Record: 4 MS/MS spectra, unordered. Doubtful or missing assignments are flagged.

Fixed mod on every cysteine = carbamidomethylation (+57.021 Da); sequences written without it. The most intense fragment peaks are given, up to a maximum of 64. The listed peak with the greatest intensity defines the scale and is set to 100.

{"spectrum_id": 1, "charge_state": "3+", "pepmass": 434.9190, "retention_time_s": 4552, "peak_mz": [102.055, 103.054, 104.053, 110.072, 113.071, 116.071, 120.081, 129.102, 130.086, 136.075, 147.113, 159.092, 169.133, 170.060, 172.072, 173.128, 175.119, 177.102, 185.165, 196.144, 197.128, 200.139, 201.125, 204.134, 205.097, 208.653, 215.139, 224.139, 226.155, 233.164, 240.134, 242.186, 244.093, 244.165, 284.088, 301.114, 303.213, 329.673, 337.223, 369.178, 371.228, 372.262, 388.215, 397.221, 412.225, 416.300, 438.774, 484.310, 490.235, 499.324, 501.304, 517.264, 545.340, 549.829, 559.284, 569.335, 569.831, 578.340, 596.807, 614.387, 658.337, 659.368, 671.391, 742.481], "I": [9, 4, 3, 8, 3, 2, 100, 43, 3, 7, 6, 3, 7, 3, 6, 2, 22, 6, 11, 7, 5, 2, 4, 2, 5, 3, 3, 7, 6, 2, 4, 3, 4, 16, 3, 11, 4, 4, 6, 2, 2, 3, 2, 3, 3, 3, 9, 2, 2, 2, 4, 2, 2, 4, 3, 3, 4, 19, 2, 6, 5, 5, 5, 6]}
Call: FGNEIKLEKPK
Match probability: 0.99
Competing matches: nothing close
Fragment ions:
- 102.055: immonium E
- 120.081: immonium F
- 129.102: y1-H2O
- 130.086: y1-NH3
- 147.113: y1
- 172.072: internal-GN
- 177.102: a2
- 205.097: b2
- 226.155: y2-H2O
- 242.186: internal-IK
- 244.093: internal-NE
- 244.165: y2
- 301.114: internal-GNE
- 371.228: internal-EIK
- 372.262: y3
- 484.310: internal-EIKL
- 499.324: internal-KLEK
- 501.304: y4
- 549.829: y9^2
- 569.335: y10-H2O^2
- 569.831: y10-NH3^2
- 578.340: y10^2
- 614.387: y5
- 742.481: y6

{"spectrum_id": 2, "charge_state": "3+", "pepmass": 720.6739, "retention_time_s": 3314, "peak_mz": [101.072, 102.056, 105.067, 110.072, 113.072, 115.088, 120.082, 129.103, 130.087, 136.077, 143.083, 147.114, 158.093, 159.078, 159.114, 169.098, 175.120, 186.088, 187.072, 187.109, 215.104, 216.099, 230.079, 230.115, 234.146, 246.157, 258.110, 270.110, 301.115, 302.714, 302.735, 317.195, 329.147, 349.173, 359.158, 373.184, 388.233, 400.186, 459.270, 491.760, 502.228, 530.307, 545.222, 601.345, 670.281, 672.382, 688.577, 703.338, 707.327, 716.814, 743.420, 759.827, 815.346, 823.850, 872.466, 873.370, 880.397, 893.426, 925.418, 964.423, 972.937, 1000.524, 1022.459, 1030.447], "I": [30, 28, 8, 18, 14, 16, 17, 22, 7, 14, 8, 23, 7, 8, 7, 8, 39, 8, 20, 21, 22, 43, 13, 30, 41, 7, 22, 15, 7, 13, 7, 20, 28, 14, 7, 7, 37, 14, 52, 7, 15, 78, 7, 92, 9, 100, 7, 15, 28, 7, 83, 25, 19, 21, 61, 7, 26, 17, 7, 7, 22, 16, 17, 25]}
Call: SQR(+0.98)EGQGEGETQEAAAAAAAAR
Match probability: 0.80
Competing matches: SQ(+0.98)REGQGEGETQEAAAAAAAAR [0.15]
The peaks do not settle the modification site.
Fragment ions for the first candidate:
- 101.072: immonium Q
- 102.056: immonium E
- 115.088: internal-AA-CO
- 143.083: internal-AA
- 158.093: y1-NH3
- 159.078: internal-EG-CO
- 175.120: y1
- 186.088: internal-GQ
- 187.072: internal-EG
- 216.099: b2
- 230.115: internal-TQ
- 246.157: y2
- 258.110: internal-QE
- 317.195: y3
- 329.147: internal-QEA
- 359.158: internal-ETQ
- 373.184: b3
- 388.233: y4
- 400.186: internal-QEAA
- 459.270: y5
- 491.760: y11-H2O^2
- 502.228: b4
- 530.307: y6
- 601.345: y7
- 670.281: b6-NH3
- 672.382: y8
- 743.420: y9
- 872.466: y10
- 873.370: b8
- 1000.524: y11

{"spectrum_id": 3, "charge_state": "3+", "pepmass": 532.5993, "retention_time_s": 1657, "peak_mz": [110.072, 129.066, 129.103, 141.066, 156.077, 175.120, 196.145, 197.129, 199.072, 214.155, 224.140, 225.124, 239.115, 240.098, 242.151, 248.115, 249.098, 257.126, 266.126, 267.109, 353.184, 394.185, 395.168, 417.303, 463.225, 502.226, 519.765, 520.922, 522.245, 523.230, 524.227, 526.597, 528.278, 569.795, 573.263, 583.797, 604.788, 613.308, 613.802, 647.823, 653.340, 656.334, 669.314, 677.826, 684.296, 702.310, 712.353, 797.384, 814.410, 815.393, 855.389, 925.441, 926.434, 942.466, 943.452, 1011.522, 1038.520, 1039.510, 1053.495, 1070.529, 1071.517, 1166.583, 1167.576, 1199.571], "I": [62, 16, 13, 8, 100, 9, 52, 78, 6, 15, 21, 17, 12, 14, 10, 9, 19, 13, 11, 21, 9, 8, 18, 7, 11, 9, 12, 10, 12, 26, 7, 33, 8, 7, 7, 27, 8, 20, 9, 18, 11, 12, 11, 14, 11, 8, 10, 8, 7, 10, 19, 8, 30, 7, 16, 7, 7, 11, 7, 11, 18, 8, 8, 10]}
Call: QLESEREALQQQH
Match probability: 0.90
Competing matches: nothing close
Fragment ions:
- 110.072: immonium H
- 156.077: y1
- 214.155: a2
- 224.140: b2-H2O
- 225.124: b2-NH3
- 242.151: b2
- 257.126: internal-QQ
- 266.126: y2-H2O
- 267.109: y2-NH3
- 353.184: b3-H2O
- 394.185: y3-H2O
- 395.168: y3-NH3
- 463.225: b8-H2O^2
- 502.226: internal-ESER
- 519.765: b9-H2O^2
- 522.245: y4-H2O
- 523.230: y4-NH3
- 526.597: prec-H2O^3
- 583.797: b10-H2O^2
- 604.788: y10-NH3^2
- 613.308: y10^2
- 647.823: b11-H2O^2
- 653.340: y5
- 669.314: y11-NH3^2
- 677.826: y11^2
- 712.353: b12-NH3^2
- 855.389: b7-NH3
- 925.441: b8-H2O
- 926.434: b8-NH3
- 943.452: b8
- 1038.520: b9-H2O
- 1039.510: b9-NH3
- 1166.583: b10-H2O
- 1167.576: b10-NH3

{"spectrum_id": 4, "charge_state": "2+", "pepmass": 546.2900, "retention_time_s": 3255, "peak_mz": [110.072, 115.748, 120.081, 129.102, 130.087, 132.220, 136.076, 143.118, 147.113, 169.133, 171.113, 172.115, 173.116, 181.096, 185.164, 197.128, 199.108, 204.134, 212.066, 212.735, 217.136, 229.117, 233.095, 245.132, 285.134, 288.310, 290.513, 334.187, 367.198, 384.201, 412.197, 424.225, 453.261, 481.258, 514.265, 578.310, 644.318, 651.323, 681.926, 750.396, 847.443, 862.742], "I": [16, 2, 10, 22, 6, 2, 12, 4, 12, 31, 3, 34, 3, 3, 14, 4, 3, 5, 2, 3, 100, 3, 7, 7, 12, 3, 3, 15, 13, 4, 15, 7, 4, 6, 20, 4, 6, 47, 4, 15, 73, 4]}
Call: MLPVHFYGK
Match probability: 0.99
Competing matches: nothing close
Fragment ions:
- 110.072: immonium H
- 120.081: immonium F
- 129.102: y1-H2O
- 130.087: y1-NH3
- 136.076: immonium Y
- 147.113: y1
- 169.133: internal-PV-CO
- 197.128: internal-PV
- 204.134: y2
- 217.136: a2
- 245.132: b2
- 285.134: internal-HF
- 334.187: internal-PVH
- 367.198: y3
- 384.201: internal-VHF
- 424.225: y7^2
- 481.258: internal-PVHF
- 514.265: y4
- 578.310: b5
- 644.318: internal-PVHFY
- 651.323: y5
- 750.396: y6
- 847.443: y7

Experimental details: The sample derives from Homo sapiens. Fragmentation by HCD.